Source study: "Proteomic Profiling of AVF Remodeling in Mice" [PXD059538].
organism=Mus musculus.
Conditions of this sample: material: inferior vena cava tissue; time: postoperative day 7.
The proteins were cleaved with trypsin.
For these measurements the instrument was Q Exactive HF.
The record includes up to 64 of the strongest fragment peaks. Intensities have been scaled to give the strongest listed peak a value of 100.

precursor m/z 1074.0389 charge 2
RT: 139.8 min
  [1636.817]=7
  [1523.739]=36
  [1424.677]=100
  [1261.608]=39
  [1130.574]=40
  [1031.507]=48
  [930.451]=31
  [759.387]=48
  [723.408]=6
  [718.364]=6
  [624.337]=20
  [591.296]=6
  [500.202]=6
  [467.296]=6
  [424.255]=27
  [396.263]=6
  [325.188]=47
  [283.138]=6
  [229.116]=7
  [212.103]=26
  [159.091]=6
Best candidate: VEAPNLVYMVTGNPASDEIK - firm, 99%
PTMs: none
Molecular formula: C94H151N23O32S
Calculated mass: 2146.0616 Da
Error: +0.8 ppm
Intensity explained: 95%
Bond coverage: 10 of 19
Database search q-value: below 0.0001
From protein: von Willebrand factor (Vwf, Q8CIZ8)
Protein's organism: Mus musculus
Measured neutral mass: 2146.063 Da
Order not fixed by the main ion series: V1-E2, A3-N5, G12-N13, P14-A15, S16-K20
Peak identities:
- y5, 591.296
- y7, 759.387
- y9, 930.451
- y10, 1031.507
- y11, 1130.574
- y12, 1261.608
- y13, 1424.677
- y14, 1523.739
- y15, 1636.817
- b2, 229.116
- b6, 624.337
- b7, 723.408
- PN internal, 212.103
- APN internal, 283.138
- PNL internal, 325.188
- PNLV internal, 424.255
- PASDE internal, 500.202